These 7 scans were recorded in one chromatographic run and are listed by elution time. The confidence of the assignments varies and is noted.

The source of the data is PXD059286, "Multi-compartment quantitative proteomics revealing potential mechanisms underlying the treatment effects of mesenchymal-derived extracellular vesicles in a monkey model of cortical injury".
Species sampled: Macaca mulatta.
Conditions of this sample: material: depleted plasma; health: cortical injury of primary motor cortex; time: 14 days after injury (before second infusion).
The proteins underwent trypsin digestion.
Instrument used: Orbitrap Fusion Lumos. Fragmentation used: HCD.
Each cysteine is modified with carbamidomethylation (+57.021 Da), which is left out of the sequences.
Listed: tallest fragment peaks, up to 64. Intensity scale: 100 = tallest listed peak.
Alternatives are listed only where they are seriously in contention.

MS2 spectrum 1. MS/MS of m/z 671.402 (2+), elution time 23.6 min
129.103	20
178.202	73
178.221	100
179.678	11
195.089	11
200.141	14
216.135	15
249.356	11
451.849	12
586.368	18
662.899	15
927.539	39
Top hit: SKAKNQVVIAAGR [90%]
Bond coverage: 3 of 12
Assignments: b2 at 216.14, y6 at 586.37, precursor-17^2+ at 662.90, y9 at 927.54

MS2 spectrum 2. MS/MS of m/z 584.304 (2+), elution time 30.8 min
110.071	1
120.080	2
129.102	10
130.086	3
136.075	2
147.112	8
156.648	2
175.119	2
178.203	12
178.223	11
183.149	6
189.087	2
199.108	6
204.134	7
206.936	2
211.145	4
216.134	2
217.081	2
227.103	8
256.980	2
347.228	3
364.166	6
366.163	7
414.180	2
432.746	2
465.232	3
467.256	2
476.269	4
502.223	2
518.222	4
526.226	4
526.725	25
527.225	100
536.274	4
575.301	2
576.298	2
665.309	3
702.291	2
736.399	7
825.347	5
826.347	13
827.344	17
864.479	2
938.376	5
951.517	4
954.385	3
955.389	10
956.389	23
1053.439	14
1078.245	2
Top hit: DTSKNQFSLK [90%]
Bond coverage: 5 of 9
Assignments: Imm-F at 120.08, y1-18 at 129.10, y1-17 at 130.09, y1 at 147.11, a2 at 189.09, b2 at 217.08, y3 at 347.23, y7^2+ at 432.75, y8-18^2+ at 467.26, y8^2+ at 476.27, precursor-18^2+ at 575.30, y6 at 736.40, y7 at 864.48, y8 at 951.52

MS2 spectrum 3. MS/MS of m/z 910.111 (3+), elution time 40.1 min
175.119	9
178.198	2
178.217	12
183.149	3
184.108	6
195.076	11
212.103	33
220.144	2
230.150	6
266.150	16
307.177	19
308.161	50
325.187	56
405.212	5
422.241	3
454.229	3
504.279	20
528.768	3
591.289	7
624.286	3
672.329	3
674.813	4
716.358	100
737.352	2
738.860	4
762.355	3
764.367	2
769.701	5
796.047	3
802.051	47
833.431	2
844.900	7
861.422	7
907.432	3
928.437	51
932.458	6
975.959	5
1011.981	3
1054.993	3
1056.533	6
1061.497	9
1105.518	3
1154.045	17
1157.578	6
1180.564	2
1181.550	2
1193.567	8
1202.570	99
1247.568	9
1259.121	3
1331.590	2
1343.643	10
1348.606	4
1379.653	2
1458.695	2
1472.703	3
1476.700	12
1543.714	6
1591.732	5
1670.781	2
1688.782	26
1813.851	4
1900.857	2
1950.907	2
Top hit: unassigned

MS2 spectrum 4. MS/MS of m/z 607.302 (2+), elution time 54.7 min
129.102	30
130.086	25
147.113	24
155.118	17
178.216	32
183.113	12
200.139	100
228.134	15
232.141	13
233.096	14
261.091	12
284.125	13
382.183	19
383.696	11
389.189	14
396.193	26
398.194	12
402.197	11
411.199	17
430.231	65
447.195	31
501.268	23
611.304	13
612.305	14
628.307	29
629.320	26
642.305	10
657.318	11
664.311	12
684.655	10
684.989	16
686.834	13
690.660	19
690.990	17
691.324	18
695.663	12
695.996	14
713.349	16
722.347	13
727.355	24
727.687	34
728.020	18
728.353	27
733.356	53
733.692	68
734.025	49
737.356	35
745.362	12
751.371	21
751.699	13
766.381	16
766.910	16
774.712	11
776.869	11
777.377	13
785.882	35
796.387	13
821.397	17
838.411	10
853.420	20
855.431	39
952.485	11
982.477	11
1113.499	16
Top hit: no reliable match

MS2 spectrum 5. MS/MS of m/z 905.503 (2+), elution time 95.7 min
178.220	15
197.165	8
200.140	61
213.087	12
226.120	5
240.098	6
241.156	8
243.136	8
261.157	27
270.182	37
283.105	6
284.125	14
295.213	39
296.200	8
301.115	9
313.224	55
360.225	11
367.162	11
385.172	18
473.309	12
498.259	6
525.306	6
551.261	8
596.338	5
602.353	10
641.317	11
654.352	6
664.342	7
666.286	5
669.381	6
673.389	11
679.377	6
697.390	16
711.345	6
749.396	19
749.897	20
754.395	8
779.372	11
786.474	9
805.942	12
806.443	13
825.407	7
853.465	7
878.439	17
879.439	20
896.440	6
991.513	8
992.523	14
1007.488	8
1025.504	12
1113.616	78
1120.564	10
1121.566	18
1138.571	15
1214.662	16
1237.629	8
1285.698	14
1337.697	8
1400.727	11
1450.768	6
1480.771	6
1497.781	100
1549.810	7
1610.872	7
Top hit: AKLPDATPTELAELVNK [99%]
Bond coverage: 12 of 16
Assignments: b2 at 200.14, int(PD) at 213.09, int(EL) at 243.14, y2 at 261.16, int(PDA) at 284.13, b3-18 at 295.21, b3-17 at 296.20, b3 at 313.22, y3 at 360.23, int(PDAT) at 385.17, y4 at 473.31, b5 at 525.31, b6 at 596.34, y5 at 602.35, int(PTELAE) at 641.32, y6 at 673.39, b7-18 at 679.38, b7 at 697.39, y14^2+ at 749.40, y14^2+ isotope at 749.90, y7 at 786.47, y15^2+ at 805.94, y15^2+ isotope at 806.44, y10 at 1113.62, y11 at 1214.66, y12 at 1285.70, b13 at 1337.70, y13 at 1400.73, b14 at 1450.77, y14-17 at 1480.77, y14 at 1497.78, y15 at 1610.87

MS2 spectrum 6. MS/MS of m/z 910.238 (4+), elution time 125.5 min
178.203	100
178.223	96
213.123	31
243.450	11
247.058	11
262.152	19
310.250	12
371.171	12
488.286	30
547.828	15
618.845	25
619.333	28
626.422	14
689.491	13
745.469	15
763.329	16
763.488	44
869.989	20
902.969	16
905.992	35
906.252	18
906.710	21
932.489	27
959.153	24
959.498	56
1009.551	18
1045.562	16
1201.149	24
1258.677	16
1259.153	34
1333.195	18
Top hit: not identified

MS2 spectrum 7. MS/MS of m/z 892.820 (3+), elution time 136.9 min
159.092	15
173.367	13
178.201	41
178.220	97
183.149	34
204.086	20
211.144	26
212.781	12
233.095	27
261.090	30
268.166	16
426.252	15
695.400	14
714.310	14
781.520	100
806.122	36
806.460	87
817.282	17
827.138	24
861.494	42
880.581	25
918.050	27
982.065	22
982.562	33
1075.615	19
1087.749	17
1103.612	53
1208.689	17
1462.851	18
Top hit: unknown